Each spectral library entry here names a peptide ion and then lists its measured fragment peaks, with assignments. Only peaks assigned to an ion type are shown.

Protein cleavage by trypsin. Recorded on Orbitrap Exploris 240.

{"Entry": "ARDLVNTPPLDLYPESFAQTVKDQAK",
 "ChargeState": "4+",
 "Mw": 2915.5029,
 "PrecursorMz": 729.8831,
 "ms2": [[199.108,98,"int. TP"],[227.103,115,"int. PE"],[314.135,94,"int. PES"],[326.171,241,"int. PLD"],[346.209,101,"y3"],[376.706,124,"b7-18(2+)"],[385.712,110,"b7(2+)"],[423.224,337,"int. PPLD"],[439.257,138,"int. PLDL"],[456.255,111,"b4"],[461.237,139,"y4"],[483.583,154,"y13(3+)"],[555.324,276,"b5"],[588.311,125,"b11-17(2+)"],[589.330,220,"y5"],[602.319,100,"int. PLDLY"],[611.825,170,"y11(2+)"],[669.367,473,"b6"],[688.398,151,"y6"],[699.369,191,"int. PPLDLY"],[716.371,634,"y19(3+)"],[724.872,999,"y13(2+)"],[742.421,484,"a7"],[752.406,356,"b7-18"],[770.415,995,"b7"],[789.446,208,"y7"],[806.405,222,"y14(2+)"],[917.502,140,"y8"],[920.460,102,"y16(2+)"],[988.541,198,"y9"],[1025.528,205,"y18(2+)"],[1074.058,200,"y19(2+)"],[1135.609,98,"y10"],[1192.632,220,"b11"],[1222.643,153,"y11"],[1305.713,98,"b12"],[1448.736,505,"y13"]]}
Estimated probability: 0.99

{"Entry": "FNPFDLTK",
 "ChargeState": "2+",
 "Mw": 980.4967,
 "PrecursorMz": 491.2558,
 "ms2": [[234.124,132,"a2"],[245.092,323,"b2-17"],[248.161,122,"y2"],[262.118,300,"b2"],[360.156,411,"int. PFD"],[360.700,436,"y6(2+)"],[361.245,148,"y3"],[473.240,159,"int. PFDL"],[476.273,228,"y4"],[574.285,105,"int. PFDLT"],[623.340,235,"y5"],[702.385,82,"y6-18"],[720.393,999,"y6"],[834.439,64,"y7"]]}
Estimated probability: 0.99